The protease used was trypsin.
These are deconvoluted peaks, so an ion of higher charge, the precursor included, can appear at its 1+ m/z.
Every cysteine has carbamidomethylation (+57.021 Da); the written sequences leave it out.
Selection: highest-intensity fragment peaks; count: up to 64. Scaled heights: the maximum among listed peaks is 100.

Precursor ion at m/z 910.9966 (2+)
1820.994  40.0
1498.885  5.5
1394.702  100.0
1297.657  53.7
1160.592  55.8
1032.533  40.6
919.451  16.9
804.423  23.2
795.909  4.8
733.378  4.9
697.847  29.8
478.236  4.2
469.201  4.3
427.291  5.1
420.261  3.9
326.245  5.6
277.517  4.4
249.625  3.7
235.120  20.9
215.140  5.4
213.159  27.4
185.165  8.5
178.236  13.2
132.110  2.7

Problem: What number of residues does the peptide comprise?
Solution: A total of 17 residues.

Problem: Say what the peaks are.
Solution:
  733.378 y7
  804.423 y8
  919.451 y9
  1032.533 y10
  1160.592 y11
  1297.657 y12
  1394.702 y13
  697.847 y13++
  213.159 b2
  326.245 b3
  427.291 b4
  795.909 y15-H2O++
  185.165 a2
  1820.994 p
  215.140 int LT
  235.120 int PH

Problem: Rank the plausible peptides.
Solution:
1. VLLTPHQLDAASAESLR: 0.99

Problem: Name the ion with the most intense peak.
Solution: It is y13 at m/z 1394.702: the last 13 residues (PHQLDAASAESLR), charge 1+.

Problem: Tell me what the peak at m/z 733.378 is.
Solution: The signal at m/z 733.378 is annotated y7: the last 7 residues (ASAESLR), charge 1+.

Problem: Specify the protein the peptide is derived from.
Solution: Pre-mRNA-splicing regulator female-lethal(2)D (LOC113505526, A0A7E5WU53, Trichoplusia ni), residues 27 to 43.